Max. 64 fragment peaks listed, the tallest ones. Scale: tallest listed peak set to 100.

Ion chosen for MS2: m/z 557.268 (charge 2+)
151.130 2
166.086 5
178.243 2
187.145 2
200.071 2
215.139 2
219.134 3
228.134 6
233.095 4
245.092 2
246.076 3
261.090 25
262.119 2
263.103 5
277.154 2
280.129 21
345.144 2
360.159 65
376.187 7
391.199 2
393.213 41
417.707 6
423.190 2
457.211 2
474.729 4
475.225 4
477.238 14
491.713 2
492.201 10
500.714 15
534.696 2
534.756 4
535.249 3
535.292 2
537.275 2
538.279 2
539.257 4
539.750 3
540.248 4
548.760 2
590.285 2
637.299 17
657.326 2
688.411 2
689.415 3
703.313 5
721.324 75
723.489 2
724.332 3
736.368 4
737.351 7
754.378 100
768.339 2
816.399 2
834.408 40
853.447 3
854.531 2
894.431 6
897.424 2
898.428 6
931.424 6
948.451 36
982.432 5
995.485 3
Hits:
- MEVPTYLNF (confidence 99%)
Mods: none
Calculated mass: 1112.5212 Da
Cleavages seen: 6 of 8
Protein match: Lysosomal-associated transmembrane protein 5 (LAPTM5, Q13571)
Neutral mass: 1112.521 Da
What each peak is:
151.130 2 ?
166.086 5 y1
178.243 2 ?
187.145 2 ?
200.071 2 ?
215.139 2 ?
219.134 3 ?
228.134 6 internal-LN
233.095 4 a2
245.092 2 ?
246.076 3 ?
261.090 25 b2
262.119 2 y2-H2O
263.103 5 y2-NH3
277.154 2 internal-YL
280.129 21 y2
345.144 2 ?
360.159 65 b3
376.187 7 y3-NH3
391.199 2 internal-YLN
393.213 41 y3
417.707 6 ?
423.190 2 ?
457.211 2 b4
474.729 4 ?
475.225 4 ?
477.238 14 ?
491.713 2 ?
492.201 10 ?
500.714 15 ?
534.696 2 ?
534.756 4 ?
535.249 3 ?
535.292 2 ?
537.275 2 ?
538.279 2 ?
539.257 4 ?
539.750 3 ?
540.248 4 b5-H2O
548.760 2 prec-NH3++
590.285 2 ?
637.299 17 ?
657.326 2 y5
688.411 2 ?
689.415 3 ?
703.313 5 b6-H2O
721.324 75 b6
723.489 2 ?
724.332 3 ?
736.368 4 y6-H2O
737.351 7 y6-NH3
754.378 100 y6
768.339 2 ?
816.399 2 b7-H2O
834.408 40 b7
853.447 3 y7
854.531 2 ?
894.431 6 ?
897.424 2 ?
898.428 6 ?
931.424 6 b8-NH3
948.451 36 b8
982.432 5 ?
995.485 3 ?
Probably co-isolated: TYPAGFMDVI, charge 2, m/z 557.27; its peaks: 477.24 is y4, 637.30 is b6, 768.34 is b7, 982.43 is b9

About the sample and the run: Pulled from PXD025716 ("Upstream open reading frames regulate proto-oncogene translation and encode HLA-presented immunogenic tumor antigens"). The sample was sourced from Homo sapiens. Conditions of this sample: material: CD34-enriched hematopoietic progenitor cells from mobilized blood; clinical group: benign (no hematological malignancy); extract: HLA class I peptides (W6/32 immunoaffinity); method: nano-LC-MS/MS, Orbitrap Fusion Lumos, CID, positive. There was no protease digestion in this experiment. Fragmentation method: CID.